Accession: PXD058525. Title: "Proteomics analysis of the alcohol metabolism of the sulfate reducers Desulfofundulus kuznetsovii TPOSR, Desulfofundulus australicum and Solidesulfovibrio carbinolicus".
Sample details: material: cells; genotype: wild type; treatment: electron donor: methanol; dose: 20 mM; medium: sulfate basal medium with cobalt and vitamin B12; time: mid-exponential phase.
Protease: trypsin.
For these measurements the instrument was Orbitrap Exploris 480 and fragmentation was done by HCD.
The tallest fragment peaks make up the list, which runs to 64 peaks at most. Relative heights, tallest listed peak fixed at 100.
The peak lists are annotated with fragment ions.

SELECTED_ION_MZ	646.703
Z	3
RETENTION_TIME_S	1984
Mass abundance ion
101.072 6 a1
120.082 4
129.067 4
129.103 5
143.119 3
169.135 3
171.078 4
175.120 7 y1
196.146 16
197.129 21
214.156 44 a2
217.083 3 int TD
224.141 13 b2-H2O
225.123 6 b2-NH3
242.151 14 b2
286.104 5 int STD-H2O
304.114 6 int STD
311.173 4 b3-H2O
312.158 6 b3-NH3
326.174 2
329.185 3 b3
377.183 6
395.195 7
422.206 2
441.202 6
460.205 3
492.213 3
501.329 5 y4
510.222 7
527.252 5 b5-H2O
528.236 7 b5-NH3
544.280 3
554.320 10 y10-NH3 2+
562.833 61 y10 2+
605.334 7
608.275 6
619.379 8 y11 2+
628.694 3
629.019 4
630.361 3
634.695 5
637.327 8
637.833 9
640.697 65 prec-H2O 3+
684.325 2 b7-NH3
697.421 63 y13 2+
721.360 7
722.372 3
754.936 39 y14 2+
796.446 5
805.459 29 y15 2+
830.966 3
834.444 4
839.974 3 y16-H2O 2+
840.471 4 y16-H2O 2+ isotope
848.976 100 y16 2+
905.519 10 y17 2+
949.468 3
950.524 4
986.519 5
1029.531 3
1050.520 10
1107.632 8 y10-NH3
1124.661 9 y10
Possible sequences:
1) QLSTDVGIPANLVELGRR (prob. 99%)
Mods: none | Bonds covered: 9 of 17 | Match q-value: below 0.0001 | Measured neutral mass: 1937.087 Da
Probable co-eluting peptide: QITDLLDAAGM(+15.99)K, charge 2, m/z 646.33; its peaks: 422.206 -> y4; 608.275 -> y6; 721.360 -> y7; 834.444 -> y8; 949.468 -> y9; 1050.520 -> y10